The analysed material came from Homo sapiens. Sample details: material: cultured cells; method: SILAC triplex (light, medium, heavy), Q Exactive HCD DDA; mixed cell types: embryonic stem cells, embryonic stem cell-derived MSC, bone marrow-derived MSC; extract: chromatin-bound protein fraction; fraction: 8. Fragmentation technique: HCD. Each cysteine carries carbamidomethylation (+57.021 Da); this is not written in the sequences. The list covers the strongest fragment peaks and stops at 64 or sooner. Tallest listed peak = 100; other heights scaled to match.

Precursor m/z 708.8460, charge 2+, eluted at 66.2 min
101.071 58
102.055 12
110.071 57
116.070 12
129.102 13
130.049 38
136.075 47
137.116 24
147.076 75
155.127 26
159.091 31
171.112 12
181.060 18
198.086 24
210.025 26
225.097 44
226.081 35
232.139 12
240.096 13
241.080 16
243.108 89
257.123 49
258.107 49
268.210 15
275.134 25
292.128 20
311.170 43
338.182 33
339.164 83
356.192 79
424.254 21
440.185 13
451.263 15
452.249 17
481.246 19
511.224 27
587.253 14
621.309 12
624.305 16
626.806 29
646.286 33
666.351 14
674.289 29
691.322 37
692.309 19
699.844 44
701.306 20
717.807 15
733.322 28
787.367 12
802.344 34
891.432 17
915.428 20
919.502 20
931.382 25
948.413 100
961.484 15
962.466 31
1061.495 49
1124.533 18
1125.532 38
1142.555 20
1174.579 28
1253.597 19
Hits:
- QNLLSQSHAYQQ (confidence 99%)
PTMs: none
Chemical formula: C60H93N19O21
Calculated monoisotopic mass: 1415.6793 Da
Error: -1.3 ppm
Cleavages seen: 7 of 11
Protein: Spectrin beta chain, non-erythrocytic 1 (SPTBN1, Q01082)
Residues: 1162-1173
Precursor neutral mass: 1415.677 Da
Peak assignments:
948.413	y8
243.108	b2
339.164	b3-NH3
356.192	b3
147.076	y1
101.071	a1
110.071	H immonium
258.107	y2-NH3
1061.495	y9
257.123	y2-H2O
136.075	Y immonium
225.097	b2-H2O
699.844	prec-H2O++
1125.532	b10-NH3
130.049	y1-NH3
226.081	b2-NH3
338.182	b3-H2O
646.286	y5
962.466	b9-NH3
626.806	b11-H2O++
733.322	y6
1174.579	y10
275.134	y2
931.382	y8-NH3
292.128	int(YQ)
1142.555	b10
481.246	b9-H2O++
1124.533	b10-H2O
891.432	b8-NH3
452.249	b4-NH3
451.263	b4-H2O
961.484	b9-H2O
666.351	b6-H2O
440.185	int(SQSH)